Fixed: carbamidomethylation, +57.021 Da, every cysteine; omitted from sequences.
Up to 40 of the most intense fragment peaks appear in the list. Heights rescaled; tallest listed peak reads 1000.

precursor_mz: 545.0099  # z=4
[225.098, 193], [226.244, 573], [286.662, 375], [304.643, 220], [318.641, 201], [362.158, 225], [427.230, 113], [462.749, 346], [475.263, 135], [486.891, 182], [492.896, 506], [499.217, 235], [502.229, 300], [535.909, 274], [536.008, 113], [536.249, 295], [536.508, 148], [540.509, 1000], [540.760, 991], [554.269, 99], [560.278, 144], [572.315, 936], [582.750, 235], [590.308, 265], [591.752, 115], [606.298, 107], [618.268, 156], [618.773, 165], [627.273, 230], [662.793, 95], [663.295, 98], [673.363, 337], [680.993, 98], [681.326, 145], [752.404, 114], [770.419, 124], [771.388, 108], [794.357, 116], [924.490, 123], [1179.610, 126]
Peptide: HSHHHSSSTPSAAT[Dehydrated]PTPTAGAR, strong
Modified residues: dehydration on T14
Calculated mass: 2176.0158 Da
Error: -2.4 ppm
Explained intensity: 74%
Bond coverage: 12 of 21
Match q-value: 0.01
Annotated peaks: y5 475.263, y6 572.315, y6^2 286.662, y7 673.363, y8 770.419, y9^2 427.230, y10 924.490, y10^2 462.749, y13 1179.610, y13^2 590.308, y17^2 771.388, y18^3 560.278, b2 225.098, b3 362.158, b4 499.217, b5^2 318.641, b11^2 591.752, b12^2 627.273, b13^2 662.793, b15^3 502.229, b16^3 535.909, y8-H2O 752.404, b5-H2O 618.268, b11-H2O^2 582.750, b16-H2O^2 794.357, p-H2O^4 540.509, p-NH3^4 540.760, b13^2 iso1 663.295

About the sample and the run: Species of origin: Arabidopsis thaliana. Recorded for this sample: strain: Col-0; genotype: wild type; material: shoot; treatment: abscisic acid (ABA); dose: 50 µM; time: 90 min; extract: phosphopeptide enrichment (HAMMOC). The proteins had been digested by trypsin. Instrument = Q Exactive; fragmentation = HCD.